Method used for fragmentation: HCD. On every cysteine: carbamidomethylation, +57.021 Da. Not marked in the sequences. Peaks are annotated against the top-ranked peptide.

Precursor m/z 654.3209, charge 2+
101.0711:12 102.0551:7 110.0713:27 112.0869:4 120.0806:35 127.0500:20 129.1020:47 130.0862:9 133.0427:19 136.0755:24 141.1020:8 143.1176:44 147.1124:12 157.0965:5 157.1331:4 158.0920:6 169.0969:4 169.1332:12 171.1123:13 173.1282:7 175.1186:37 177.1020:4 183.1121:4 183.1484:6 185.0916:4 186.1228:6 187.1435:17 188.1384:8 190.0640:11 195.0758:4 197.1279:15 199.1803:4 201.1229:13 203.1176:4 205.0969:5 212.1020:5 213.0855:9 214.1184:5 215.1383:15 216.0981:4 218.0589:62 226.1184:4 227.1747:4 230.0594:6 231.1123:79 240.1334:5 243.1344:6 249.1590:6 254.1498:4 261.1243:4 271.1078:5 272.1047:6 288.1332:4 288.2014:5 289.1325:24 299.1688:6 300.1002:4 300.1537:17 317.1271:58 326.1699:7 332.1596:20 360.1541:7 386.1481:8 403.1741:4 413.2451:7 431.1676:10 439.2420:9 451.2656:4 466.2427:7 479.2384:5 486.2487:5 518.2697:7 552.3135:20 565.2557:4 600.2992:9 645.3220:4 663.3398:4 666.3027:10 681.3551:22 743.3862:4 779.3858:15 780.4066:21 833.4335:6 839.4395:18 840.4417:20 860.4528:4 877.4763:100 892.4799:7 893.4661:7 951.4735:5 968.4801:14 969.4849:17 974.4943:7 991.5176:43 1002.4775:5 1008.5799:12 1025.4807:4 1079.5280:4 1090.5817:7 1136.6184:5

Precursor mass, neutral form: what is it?
1306.627 Da [(m/z − 1.00728) × 2].

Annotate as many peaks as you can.
  175.1186 y1 +R
  288.2014 y2 +I
  451.2656 y3 +Y
  552.3135 y4 +T
  681.3551 y5 +E
  877.4763 y7 +PV
  439.2420 y7++
  991.5176 y8 +N
  1090.5817 y9 +V
  218.0589 b2 +CG
  317.1271 b3 +V
  431.1676 b4 +N
  158.0920 y1-NH3
  663.3398 y5-H2O
  860.4528 y7-NH3
  974.4943 y8-NH3
  133.0427 a1
  190.0640 a2
  289.1325 a3
  403.1741 a4
  645.3220 precursor-H2O++
  326.1699 int(PVE)
  102.0551 E immonium
  112.0869 R-NH3 immonium
  136.0755 Y immonium

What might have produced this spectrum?
CGVNPVETYIR
Conf.: confident, 99%

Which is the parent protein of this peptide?
Quinone oxidoreductase (CRYZ, Q08257), residues 45 to 55.

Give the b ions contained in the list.
b2, b3 and b4.

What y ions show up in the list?
y1, y2, y3, y4, y5, y7, y8 and y9.